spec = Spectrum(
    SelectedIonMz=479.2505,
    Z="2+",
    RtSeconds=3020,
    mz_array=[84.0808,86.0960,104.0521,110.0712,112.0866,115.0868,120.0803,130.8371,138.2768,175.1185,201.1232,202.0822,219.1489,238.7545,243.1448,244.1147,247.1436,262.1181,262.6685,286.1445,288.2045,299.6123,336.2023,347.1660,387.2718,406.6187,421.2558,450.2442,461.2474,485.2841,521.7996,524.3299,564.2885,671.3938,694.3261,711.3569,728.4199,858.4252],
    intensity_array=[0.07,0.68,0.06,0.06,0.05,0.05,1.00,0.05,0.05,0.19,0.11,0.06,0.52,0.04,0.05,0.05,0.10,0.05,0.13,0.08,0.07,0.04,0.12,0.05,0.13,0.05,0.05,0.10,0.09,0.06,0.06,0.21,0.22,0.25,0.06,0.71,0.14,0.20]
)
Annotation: {"175.1185": "y1", "450.2442": "y3", "564.2885": "y4", "711.3569": "y5", "858.4252": "y6", "247.1436": "b2", "694.3261": "y5-NH3", "219.1489": "a2", "262.1181": "internal-FN", "112.0866": "imm R-NH3", "120.0803": "imm F"}
Matches:
1. VFFNFQR: almost certain
Elemental formula: C47H64N12O10 | Monoisotopic mass: 956.4868 Da | Intensity explained: 53% | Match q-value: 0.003 | Specificity: one end was not made by the enzyme

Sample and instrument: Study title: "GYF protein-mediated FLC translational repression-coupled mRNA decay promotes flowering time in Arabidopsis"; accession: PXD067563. The analysed material came from Arabidopsis thaliana. GFP-Trap immunoprecipitation followed by mass spectrometry was used to identify proteins interacting with the GYF1 protein, which regulates FLC mRNA decay and translation and thereby flowering time in Arabidopsis. One-week-old gyf-1 seedlings complemented with pGYF1-GYF1-GFP were compared with wild-type seedlings lacking the GFP fusion, which served as a background control. Conditions of this sample: material: seedlings; time: 1 week old; genotype: gyf-1 complemented with pGYF1-GYF1-GFP; treatment: GFP-Trap pull-down; extract: GFP-Trap immunoprecipitate, on-bead digest. The proteins had been digested by trypsin. Fragmentation was carried out by HCD, with Orbitrap Eclipse as the instrument.